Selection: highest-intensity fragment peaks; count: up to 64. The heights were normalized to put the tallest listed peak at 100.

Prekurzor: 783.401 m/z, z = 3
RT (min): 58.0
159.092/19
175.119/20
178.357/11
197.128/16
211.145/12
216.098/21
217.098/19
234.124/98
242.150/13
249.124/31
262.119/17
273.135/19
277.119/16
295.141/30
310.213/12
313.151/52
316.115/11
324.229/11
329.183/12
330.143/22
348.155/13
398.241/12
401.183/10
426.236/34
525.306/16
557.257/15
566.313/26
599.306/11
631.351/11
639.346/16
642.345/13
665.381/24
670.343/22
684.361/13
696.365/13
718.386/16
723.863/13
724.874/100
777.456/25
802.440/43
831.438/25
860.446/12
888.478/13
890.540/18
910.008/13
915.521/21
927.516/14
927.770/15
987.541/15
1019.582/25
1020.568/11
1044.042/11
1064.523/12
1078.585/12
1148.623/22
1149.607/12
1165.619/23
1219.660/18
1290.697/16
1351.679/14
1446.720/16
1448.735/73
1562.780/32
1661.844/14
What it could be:
1. NFPSQIVNPGESYLHVMLFR 99%
Modified residues: none | Observed mass: 2347.181 Da | Stretches of unproven order: N1-F2, P3-I6, G10-E11, M17-F19
Peak labels:
* 175.119 = y1
* 566.313 = y4
* 665.381 = y5
* 802.440 = y6
* 915.521 = y7
* 1078.585 = y8
* 1165.619 = y9
* 1351.679 = y11
* 1448.735 = y12
* 724.874 = y12^2+
* 1562.780 = y13
* 1661.844 = y14
* 1044.042 = y18^2+
* 696.365 = y18^3+
* 262.119 = b2
* 234.124 = a2
* 216.098 = int(SQ)
* 242.150 = int(QI)
* 295.141 = int(PSQ-H2O)
* 313.151 = int(PSQ)
* 329.183 = int(SQI)
* 426.236 = int(PSQI)
* 525.306 = int(PSQIV)
* 639.346 = int(PSQIVN)
Likely interfering peptide: EFAAEEISSMVLIK, 2+, precursor 783.91. Ions: b2 277.119, b3 348.155, y7 777.456, y8 890.540, y9 1019.582, y10 1148.623, y11 1219.660, y12 1290.697

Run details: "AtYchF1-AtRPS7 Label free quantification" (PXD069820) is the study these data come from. The material is from Arabidopsis thaliana. Experimental condition: material: whole seedlings; time: 11 days old. Digested with trypsin. The spectra come from Orbitrap Fusion Lumos, and fragmentation was by HCD.